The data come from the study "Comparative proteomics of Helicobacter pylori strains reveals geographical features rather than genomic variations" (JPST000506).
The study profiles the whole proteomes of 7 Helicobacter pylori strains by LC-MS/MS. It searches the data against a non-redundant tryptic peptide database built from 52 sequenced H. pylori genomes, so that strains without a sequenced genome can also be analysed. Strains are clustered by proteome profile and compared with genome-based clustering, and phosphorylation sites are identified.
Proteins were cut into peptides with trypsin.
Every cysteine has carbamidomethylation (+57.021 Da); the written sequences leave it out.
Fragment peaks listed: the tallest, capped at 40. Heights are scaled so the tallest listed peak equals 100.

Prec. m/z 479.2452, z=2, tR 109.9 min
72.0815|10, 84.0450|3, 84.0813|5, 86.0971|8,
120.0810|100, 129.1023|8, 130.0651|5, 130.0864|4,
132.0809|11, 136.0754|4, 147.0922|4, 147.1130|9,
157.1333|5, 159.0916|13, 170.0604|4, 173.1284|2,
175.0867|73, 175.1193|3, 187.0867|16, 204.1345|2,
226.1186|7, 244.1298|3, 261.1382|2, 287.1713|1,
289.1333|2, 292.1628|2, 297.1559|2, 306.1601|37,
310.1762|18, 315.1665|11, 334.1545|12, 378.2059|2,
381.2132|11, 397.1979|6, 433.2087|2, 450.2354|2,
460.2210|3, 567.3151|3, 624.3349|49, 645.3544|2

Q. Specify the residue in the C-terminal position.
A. K, that is, lysine.

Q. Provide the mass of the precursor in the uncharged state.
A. Evaluating 2 × (m/z − 1.00728) gives 956.476 Da.

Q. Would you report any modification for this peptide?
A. Nope.

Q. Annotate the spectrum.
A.
147.1130,y1 +K
310.1762,y2 +Y
381.2132,y3 +A
567.3151,y5 +SV
624.3349,y6 +G
334.1545,b2 +FW
129.1023,y1-H2O
130.0864,y1-NH3
397.1979,y7-NH3++
306.1601,a2
226.1186,internal GSV-H2O
244.1298,internal GSV
315.1665,internal GSVA
72.0815,V immonium
84.0813,K-NH3 immonium
120.0810,F immonium
136.0754,Y immonium
159.0916,W immonium

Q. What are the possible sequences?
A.
  FWGSVAYK, 0.99

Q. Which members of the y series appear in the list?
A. y1, y2, y3, y5 and y6.